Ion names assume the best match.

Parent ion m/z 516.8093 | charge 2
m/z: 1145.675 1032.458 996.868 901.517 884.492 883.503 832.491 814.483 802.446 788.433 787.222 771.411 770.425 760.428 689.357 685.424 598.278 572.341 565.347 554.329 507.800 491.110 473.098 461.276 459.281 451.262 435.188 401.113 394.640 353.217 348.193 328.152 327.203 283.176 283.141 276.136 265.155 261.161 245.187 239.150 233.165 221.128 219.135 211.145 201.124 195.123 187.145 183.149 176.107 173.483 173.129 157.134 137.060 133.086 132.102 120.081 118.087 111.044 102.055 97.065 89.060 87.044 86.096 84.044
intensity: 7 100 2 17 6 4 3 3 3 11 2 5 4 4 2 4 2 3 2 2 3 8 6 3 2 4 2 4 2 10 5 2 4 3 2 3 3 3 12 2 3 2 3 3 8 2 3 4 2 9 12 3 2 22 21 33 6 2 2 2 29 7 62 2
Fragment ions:
y1 +L 132.102
y2 +L 245.187
y6 572.341
y7 +L 685.424
y8 +F 832.491
b2 +SL 201.124
b3 +F 348.193
b4 +L 461.276
b7 +GNG 689.357
b8 +V 788.433
b9 +L 901.517
b8-18 770.425
b8-17 771.411
b9-18 883.503
b9-17 884.492
a2 173.129
parent-18^2 507.800
internal LF-28 233.165
internal LF 261.161
immonium L/I 86.096
immonium F 120.081
Best hit: SLFLGNGVLL, firm
Modified residues: none | Calculated mass: 1031.6015 Da | Backbone bonds with an ion: 6 of 9 | Source protein: Sterol O-acyltransferase 1 (SOAT1, P35610) | Residues: 506-515 | Observed mass: 1031.604 Da | Order not shown by the fragments: S1-L2, G5-G7

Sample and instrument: The sample was taken from Homo sapiens. Sample conditions: run type: fraction series; strain: SK-N-MC expressing HLA-A*02:01; material: cells; health: Ewing sarcoma; treatment: untreated; extract: HLA class I peptides (bb7.2 immunoprecipitation); fraction: 5. The spectra come from peptides that were not subjected to protease digestion. The experiment used Orbitrap Fusion as its mass spectrometer.